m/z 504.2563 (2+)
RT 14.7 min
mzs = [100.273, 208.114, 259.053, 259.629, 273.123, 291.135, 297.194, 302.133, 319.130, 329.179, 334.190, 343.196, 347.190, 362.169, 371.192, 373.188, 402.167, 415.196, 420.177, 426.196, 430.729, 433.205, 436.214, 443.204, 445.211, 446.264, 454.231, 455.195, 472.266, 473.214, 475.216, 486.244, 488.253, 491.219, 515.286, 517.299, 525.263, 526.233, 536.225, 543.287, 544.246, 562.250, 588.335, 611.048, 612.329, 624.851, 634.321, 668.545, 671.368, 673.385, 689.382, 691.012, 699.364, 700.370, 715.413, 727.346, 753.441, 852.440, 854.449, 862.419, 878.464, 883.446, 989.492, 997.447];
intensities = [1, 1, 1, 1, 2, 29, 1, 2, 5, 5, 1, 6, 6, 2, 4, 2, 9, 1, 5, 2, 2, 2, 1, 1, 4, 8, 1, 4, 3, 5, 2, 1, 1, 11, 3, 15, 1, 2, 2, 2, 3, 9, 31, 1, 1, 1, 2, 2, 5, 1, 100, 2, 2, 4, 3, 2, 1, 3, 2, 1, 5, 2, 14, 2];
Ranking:
- [Delta:H(2)C(2)]-EYTAAVEAK 85%
- something unlisted 15%
Modifications: an acetaldehyde adduct on the N-terminus
Cleavages seen: 6 of 8
Taxon: Homo sapiens
Stretches of unproven order: E7-K9
Peak assignments:
ion	m/z
a2	291.135
b2	319.130
y3-H2O	329.179
internal TAAV	343.196
y3	347.190
internal AAVE	371.192
b3-H2O	402.167
b3	420.177
y4	446.264
b4	491.219
y5	517.299
b5-H2O	544.246
b5	562.250
y6	588.335
y7-H2O	671.368
y7	689.382
y8	852.440

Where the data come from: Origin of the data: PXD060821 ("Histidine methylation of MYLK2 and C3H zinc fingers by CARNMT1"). The study covers Caenorhabditis elegans and Homo sapiens. Recorded for this sample: strain: Flp-In T-REx 293 (HEK293-derived). Digest: trypsin. The instrument in this experiment was timsTOF Pro.